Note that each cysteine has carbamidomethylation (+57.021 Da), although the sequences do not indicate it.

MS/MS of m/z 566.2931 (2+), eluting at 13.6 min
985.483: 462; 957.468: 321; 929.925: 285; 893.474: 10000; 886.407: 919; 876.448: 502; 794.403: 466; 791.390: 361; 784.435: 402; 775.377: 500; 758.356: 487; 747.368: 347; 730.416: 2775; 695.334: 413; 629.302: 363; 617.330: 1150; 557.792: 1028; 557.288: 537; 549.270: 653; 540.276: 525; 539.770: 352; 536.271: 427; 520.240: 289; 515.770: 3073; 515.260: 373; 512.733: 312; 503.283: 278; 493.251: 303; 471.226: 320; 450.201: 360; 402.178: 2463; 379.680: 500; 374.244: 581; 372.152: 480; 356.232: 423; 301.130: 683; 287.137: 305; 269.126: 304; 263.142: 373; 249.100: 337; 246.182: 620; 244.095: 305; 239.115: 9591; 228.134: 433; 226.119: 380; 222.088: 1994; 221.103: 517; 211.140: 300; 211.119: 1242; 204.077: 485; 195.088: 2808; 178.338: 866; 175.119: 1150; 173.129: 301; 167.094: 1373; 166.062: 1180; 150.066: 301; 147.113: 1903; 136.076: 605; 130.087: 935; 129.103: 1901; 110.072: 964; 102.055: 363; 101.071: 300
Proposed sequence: THYLNEQVK (prob. 0.99)
Modifications: none | Calculated mass: 1130.5720 Da | Mass error: -0.3 ppm | Species: Homo sapiens | Termini: one end was not made by the enzyme
Peak labels:
- Imm-Q, 101.071
- Imm-E, 102.055
- Imm-H, 110.072
- y1-H2O, 129.103
- y1-NH3, 130.087
- Imm-Y, 136.076
- y1, 147.113
- a2, 211.119
- b2-H2O, 221.103
- LN internal, 228.134
- b2, 239.115
- NE internal, 244.095
- y2, 246.182
- HY internal, 301.130
- y3-H2O, 356.232
- NEQ internal, 372.152
- y3, 374.244
- b6++, 379.680
- b3, 402.178
- y4, 503.283
- b4, 515.260
- y8++, 515.770
- YLNE internal, 520.240
- prec-H2O++, 557.288
- y5, 617.330
- b5, 629.302
- y6, 730.416
- b6, 758.356
- y7-NH3, 876.448
- b7, 886.407
- y7, 893.474
- b8, 985.483

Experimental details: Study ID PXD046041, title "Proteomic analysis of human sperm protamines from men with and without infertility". The sample material stems from Homo sapiens. Sample details: material: sperm; extract: acid-extracted protamines, gel bands of protamine 1 and 2. Enzyme used for proteolysis: trypsin. What were the spectra measured on? Orbitrap Fusion Lumos.